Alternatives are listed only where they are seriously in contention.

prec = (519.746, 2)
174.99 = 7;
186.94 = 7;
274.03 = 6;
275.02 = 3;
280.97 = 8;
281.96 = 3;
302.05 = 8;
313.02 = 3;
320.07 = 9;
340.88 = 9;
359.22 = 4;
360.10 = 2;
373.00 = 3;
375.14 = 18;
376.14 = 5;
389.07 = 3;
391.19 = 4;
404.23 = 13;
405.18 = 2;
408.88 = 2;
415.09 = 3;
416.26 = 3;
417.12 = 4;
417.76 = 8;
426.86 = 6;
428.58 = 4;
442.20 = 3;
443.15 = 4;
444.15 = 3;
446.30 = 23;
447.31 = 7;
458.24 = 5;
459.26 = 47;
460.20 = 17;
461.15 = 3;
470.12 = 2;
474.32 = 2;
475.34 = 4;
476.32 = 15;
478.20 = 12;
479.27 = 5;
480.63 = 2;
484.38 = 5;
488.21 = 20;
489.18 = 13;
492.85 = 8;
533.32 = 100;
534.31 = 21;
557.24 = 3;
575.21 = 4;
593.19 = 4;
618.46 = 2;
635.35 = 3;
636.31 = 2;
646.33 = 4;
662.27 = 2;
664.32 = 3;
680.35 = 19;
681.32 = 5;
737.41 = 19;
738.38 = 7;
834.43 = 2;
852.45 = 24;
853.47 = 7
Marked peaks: 375.14 y3 +TVR | 446.30 y4 +A | 533.32 y5 +S | 680.35 y6 +F | 340.88 y6²⁺ | 737.41 y7 +G | 852.45 y8 +D | 302.05 b3 +ADD | 359.22 b4 +G | 593.19 b6 +FS | 664.32 b7 +A | 662.27 y6-H2O | 834.43 y8-H2O | 488.21 b5-H2O | 575.21 b6-H2O | 646.33 b7-H2O | 478.20 a5 | 376.14 y3+i | 447.31 y4+i | 534.31 y5+i | 681.32 y6+i | 738.38 y7+i | 853.47 y8+i
Proposed peptide: ADDGFSATVR
Probability: 99%
Modifications: none
Formula: C43H67N13O17
Share of listed intensity explained: 56%
Cleavages seen: 6 of 9

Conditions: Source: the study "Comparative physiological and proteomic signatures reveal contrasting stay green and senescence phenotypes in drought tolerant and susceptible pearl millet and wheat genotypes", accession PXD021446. Species in the dataset: Triticum aestivum and [Pennisetum] glaucum subsp. monodii. Digestion enzyme: trypsin. Mass spectrometer LTQ Orbitrap Elite, fragmentation CID. Fragment tolerance: 0.5 m/z.